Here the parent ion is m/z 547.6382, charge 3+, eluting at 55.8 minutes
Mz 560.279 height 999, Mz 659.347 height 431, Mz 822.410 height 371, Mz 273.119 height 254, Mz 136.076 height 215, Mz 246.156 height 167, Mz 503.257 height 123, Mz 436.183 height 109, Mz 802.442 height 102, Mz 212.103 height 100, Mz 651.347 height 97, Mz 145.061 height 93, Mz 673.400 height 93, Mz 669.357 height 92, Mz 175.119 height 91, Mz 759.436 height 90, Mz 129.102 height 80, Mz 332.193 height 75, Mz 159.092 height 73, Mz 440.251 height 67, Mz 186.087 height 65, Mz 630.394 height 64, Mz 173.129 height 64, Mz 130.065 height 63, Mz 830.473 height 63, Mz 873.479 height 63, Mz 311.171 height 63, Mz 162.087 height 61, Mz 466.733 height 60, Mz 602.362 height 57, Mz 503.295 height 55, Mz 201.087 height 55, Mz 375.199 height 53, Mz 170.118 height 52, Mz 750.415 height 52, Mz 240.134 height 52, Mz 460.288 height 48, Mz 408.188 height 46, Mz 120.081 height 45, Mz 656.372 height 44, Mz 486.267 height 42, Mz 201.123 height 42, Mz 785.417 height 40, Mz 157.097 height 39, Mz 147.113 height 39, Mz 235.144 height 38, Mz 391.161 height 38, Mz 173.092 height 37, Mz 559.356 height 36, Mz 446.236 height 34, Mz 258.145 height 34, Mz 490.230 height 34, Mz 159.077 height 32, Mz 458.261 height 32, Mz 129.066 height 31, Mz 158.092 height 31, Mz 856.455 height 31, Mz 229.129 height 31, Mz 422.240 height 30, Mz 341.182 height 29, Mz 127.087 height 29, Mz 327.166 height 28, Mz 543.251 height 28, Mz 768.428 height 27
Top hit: VGTVTPNVAEAVK(carb)NAK, good
Elemental formula: C70H121N21O24
Peak identities:
129.102  a2
147.113  y1
157.097  b2
201.123  y2-NH3
240.134  b3-H2O
258.145  b3
311.171  int. PNV
332.193  y3
440.251  b5-H2O
458.261  b5
486.267  y4-NH3
503.295  y4
602.362  y5
651.347  b7-H2O
656.372  y6-NH3
669.357  b7
673.400  y6
750.415  b8-H2O
768.428  b8
785.417  y7-NH3
802.442  y7
856.455  y8-NH3
873.479  y8

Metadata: Proteins were proteolysed with trypsin. Instrument = Q Exactive HF; fragmentation = HCD.